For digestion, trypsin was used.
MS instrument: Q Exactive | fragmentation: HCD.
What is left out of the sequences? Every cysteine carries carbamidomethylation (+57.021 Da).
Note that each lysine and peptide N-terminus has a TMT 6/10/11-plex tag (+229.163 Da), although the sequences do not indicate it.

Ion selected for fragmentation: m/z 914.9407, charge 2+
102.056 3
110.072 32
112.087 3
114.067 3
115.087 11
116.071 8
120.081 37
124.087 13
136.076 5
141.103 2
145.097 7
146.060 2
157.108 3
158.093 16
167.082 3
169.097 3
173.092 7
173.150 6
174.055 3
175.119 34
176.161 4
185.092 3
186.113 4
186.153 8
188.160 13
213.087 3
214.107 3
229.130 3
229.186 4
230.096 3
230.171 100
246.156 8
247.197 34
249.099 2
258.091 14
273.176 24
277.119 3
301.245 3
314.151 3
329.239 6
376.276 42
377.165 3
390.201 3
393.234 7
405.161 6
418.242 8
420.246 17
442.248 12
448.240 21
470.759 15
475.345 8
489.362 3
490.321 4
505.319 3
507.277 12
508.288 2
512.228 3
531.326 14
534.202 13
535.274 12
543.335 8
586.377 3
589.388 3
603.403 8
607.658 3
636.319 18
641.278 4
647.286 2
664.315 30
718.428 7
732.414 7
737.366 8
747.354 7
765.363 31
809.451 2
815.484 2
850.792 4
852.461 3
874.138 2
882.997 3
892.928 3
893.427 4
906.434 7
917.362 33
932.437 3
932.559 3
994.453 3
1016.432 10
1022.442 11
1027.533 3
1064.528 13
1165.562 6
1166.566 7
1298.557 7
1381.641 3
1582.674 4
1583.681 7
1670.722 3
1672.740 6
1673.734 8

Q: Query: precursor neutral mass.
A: 1827.867 Da; that is (m/z − 1.00728) times 2.

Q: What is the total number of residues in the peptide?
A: The peptide is 13 residues long.

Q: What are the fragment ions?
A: 102.056 [immonium E], 112.087 [immonium R-NH3], 120.081 [immonium F], 157.108 [y1-H2O], 158.093 [y1-NH3], 175.119 [y1], 229.130 [y2-NH3], 230.171 [whole tag], 246.156 [y2], 390.201 [internal FEI], 405.161 [internal PCF], 418.242 [y4], 420.246 [a1], 448.240 [b1], 507.277 [a2], 531.326 [y5], 534.202 [internal PCFE], 535.274 [b2], 636.319 [a3], 647.286 [internal PCFEI], 664.315 [b3], 737.366 [a4], 747.354 [b4-H2O], 765.363 [b4], 906.434 [p-NH3^2], 994.453 [a6], 1022.442 [b6], 1064.528 [y9], 1165.562 [y10], 1166.566 [y10 isotope], 1298.557 [b8], 1381.641 [y12]

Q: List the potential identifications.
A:
1) W[Dioxidation]SETPCFEIATAR (probable, 90%)

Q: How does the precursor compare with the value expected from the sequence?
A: A theoretical m/z of 914.9405 puts the error at +0.2 ppm.

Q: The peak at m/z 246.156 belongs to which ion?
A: Ion: y2. m/z: 246.156. Corresponds to the last 2 residues (AR), charge 1+.

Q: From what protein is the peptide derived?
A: Nebulin (Neb, A0A571BF58), residues 284 to 296 (not unique: other genes encoding it, 1).